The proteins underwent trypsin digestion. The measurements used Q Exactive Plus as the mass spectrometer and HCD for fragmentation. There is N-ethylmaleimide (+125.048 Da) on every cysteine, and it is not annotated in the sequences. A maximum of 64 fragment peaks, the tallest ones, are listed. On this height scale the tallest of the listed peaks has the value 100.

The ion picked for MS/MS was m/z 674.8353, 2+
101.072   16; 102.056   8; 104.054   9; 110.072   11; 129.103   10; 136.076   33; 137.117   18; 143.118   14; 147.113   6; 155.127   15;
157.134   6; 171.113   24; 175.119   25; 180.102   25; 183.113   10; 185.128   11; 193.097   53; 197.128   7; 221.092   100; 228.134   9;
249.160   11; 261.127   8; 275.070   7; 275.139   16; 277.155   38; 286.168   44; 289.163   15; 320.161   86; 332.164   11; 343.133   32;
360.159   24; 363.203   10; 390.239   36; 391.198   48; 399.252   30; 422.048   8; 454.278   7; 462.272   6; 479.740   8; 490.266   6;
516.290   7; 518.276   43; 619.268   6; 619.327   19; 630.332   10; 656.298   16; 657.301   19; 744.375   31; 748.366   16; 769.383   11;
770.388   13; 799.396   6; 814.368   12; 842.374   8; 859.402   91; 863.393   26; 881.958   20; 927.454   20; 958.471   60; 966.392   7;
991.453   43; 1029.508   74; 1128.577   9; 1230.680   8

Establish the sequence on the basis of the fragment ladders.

Since the precursor at m/z 674.8353 has charge 2+, its neutral mass is 1347.656 Da.

y series (read from the C-terminus; start 19.018, water plus a proton):
y1 175.119: +156.101 = R
y2 289.163: +114.044 = N
y4 516.290: +227.127 = possibly A + R, or L/I + N, or Q + V (order not shown)
y5 630.332: +114.042 = N
y6 744.375: +114.043 = N
y7 859.402: +115.027 = D
y8 958.471: +99.069 = V
y9 1029.508: +71.037 = A
y10 1128.577: +99.069 = V
Delta (MH+ - last y): 220.09 = possibly G + Y (order not shown)

b series (read from the N-terminus; start 1.007, a proton):
b2 221.092: +220.085 = possibly G + Y (order not shown)
b3 320.161: +99.069 = V
b4 391.198: +71.037 = A
b5 490.266: +99.068 = V

The steps fix [220.085 Da]VAVDNN[227.127 Da]NR, where a mass stands for residues that they leave open.

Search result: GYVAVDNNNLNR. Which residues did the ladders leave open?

Gap 220.085 -> GY (220.085)
Gap 227.127 -> NL (227.127)
Whole peptide: calculated 1347.653 Da, measured 1347.656.

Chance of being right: 99%
Annotation: 221.092 -> b2; 859.402 -> y7; 320.161 -> b3; 1029.508 -> y9; 958.471 -> y8; 193.097 -> a2; 391.198 -> b4; 136.076 -> imm. Y; 744.375 -> y6; 175.119 -> y1; 171.113 -> internal VA; 289.163 -> y2; 143.118 -> internal VA-CO; 630.332 -> y5; 363.203 -> a4; 1128.577 -> y10; 228.134 -> internal NL; 479.740 -> y8^2; 842.374 -> y7-NH3; 516.290 -> y4; 462.272 -> a5; 490.266 -> b5